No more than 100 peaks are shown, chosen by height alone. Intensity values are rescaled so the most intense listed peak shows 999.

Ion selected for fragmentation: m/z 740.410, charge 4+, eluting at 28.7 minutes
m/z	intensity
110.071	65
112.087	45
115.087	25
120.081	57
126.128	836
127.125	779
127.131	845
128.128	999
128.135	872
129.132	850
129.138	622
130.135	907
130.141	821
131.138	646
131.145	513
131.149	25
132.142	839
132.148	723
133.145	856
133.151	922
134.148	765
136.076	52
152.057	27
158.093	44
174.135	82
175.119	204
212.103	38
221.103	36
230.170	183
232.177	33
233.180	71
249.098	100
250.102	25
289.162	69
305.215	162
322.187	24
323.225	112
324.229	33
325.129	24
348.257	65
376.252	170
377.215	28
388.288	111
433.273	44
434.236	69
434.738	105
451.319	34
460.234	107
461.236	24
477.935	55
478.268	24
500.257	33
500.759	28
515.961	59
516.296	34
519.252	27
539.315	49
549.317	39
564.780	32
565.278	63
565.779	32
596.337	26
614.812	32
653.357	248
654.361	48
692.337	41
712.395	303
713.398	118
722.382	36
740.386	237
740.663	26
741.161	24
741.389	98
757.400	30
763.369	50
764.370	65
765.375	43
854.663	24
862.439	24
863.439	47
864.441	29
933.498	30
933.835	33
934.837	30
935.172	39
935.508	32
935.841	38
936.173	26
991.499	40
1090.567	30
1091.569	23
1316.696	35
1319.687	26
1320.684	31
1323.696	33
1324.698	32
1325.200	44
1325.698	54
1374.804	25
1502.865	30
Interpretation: (tmtpro)-K(tmtpro)MNDSNSAGAGGPVK(tmtpro)ITENR, highly likely
Chemical formula: C106[13C]21H215N31[15N]6O40S | Matched intensity: 76% | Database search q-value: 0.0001 | Protein's organism: Homo sapiens | Precursor neutral mass: 2957.611 Da | Order not shown by the fragments: K1-D4, S5-A8, G11-I16, T17-E18
Ion assignments: 128.128: tag reporter, 133.151: tag reporter, 130.135: tag reporter, 128.135: tag reporter, 133.145: tag reporter, 129.132: tag reporter, 127.131: tag reporter, 132.142: tag reporter, 126.128: tag reporter, 130.141: tag reporter, 127.125: tag reporter, 134.148: tag reporter, 132.148: tag reporter, 131.138: tag reporter, 129.138: tag reporter, 131.145: tag reporter, 175.119: y1, 305.215: cleaved tag, 289.162: y2, 112.087: imm. R-NH3, 158.093: y1-NH3, 549.317: b4 2+, 1502.865: y12, 757.400: b9 2+, 519.252: y4, 131.149: tag reporter, 1374.804: y10

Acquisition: Sample source (organism): Homo sapiens. Conditions of this sample: strain: LNCaP; material: nuclear lysate. Peptides were generated by digestion with trypsin. Fragmentation: HCD; instrument: Orbitrap Exploris 480.